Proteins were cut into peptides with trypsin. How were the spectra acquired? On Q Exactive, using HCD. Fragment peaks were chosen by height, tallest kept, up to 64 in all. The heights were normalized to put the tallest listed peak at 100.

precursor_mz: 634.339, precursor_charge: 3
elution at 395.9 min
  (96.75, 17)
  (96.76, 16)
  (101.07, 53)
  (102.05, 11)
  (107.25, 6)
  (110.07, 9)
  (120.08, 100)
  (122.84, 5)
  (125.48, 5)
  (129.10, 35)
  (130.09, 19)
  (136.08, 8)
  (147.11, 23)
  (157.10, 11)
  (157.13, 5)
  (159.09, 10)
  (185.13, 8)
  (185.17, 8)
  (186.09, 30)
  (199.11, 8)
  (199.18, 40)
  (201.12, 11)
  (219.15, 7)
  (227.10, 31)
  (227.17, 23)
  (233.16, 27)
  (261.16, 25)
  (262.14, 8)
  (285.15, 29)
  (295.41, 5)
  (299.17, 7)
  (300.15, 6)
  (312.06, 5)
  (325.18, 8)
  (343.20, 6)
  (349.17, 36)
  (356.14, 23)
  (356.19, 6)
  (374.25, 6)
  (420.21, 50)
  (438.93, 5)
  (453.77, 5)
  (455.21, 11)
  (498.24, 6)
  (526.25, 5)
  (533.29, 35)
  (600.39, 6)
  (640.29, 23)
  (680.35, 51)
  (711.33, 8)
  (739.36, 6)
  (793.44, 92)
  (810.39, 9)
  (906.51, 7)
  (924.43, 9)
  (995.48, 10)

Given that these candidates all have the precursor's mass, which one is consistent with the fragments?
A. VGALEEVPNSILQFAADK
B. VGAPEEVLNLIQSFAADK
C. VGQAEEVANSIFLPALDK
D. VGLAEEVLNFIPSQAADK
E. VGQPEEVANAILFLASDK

E

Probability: 99%
Marked peaks: Imm-Q (101.07) | Imm-E (102.05) | Imm-F (120.08) | a2 (129.10) | y1-NH3 (130.09) | y1 (147.11) | b2 (157.10) | internal-AI-CO (157.13) | internal-AI (185.13) | internal-GQ (186.09) | internal-PE-CO (199.11) | internal-IL-CO (199.18) | internal-PE (227.10) | internal-IL (227.17) | internal-LF-CO (233.16) | internal-LF (261.16) | y2 (262.14) | b3 (285.15) | y3 (349.17) | internal-PEE (356.14) | y4 (420.21) | y8^2 (453.77) | internal-PEEV (455.21) | internal-PEEVA (526.25) | y5 (533.29) | b6 (640.29) | y6 (680.35) | b7 (739.36) | y7 (793.44) | b8 (810.39) | y8 (906.51) | b9 (924.43) | b10 (995.48)